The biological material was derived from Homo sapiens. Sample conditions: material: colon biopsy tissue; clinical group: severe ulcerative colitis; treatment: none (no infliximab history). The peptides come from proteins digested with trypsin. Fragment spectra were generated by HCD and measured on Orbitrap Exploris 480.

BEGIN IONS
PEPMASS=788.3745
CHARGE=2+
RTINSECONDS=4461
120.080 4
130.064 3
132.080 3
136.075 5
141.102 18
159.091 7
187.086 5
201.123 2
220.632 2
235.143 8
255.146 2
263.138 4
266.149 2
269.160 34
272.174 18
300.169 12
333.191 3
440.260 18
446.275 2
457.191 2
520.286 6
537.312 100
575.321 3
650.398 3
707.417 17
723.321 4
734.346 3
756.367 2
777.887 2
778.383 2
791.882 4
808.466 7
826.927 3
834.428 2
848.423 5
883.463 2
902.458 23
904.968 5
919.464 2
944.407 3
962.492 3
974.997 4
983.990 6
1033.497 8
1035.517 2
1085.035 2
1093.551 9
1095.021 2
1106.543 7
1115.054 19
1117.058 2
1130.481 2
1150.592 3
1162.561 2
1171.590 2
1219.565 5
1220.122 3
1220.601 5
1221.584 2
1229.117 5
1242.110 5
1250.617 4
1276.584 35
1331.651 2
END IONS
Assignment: LWGGQ(deam)MPTEELWK (very high)
Mods: deamidation on Q5; Chemical formula: C73H106N16O21S; Theoretical neutral mass: 1574.7439 Da; Error: -6.0 ppm; Share of listed intensity explained: 25%; Backbone bonds with an ion: 7 of 12; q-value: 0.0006; Protein's organism: Homo sapiens
Fragment assignments: 1276.584 [y11], 902.458 [y7], 272.174 [a2], 300.169 [b2], 1033.497 [y8], 159.091 [imm. W], 1219.565 [y10], 723.321 [y12-NH3++], 333.191 [y2], 575.321 [y4], 457.191 [int. PTEE], 1130.481 [b10], 446.275 [y3]